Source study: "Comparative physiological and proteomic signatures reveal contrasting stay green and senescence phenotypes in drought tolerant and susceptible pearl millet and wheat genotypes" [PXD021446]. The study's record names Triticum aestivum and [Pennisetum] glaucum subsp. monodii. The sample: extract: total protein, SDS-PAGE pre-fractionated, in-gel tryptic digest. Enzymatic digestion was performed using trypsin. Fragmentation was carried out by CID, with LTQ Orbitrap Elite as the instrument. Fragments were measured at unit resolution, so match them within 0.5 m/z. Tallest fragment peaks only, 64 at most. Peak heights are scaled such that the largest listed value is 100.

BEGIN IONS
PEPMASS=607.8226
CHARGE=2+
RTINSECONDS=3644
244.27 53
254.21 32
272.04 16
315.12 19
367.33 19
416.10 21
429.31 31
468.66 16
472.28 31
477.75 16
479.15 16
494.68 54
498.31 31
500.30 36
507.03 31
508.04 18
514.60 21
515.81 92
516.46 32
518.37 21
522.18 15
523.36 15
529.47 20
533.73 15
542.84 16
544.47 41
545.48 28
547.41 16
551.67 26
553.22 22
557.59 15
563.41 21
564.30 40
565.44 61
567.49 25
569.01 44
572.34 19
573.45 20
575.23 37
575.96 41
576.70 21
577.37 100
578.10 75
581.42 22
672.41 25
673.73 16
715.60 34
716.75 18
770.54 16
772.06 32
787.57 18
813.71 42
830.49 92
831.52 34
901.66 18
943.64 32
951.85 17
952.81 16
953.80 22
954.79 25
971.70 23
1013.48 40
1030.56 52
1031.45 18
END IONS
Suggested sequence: ALSIDK(+43.01)DNAPK
Assignment confidence: 0.90
Precursor mass error: +0.3 ppm
Explained intensity: 33%
Order not shown by the fragments: P10-K11
Fragment annotation: 830.49 is y7; 515.81 is y9^2; 244.27 is y2 or a3; 1030.56 is y9; 544.47 is y5; 500.30 is b5; 831.52 is y7 isotope; 715.60 is y6; 254.21 is b3-H2O; 943.64 is y8; 429.31 is y4; 971.70 is b9; 572.34 is y10^2; 315.12 is y3; 367.33 is b4-H2O; 716.75 is y6 isotope; 1031.45 is y9 isotope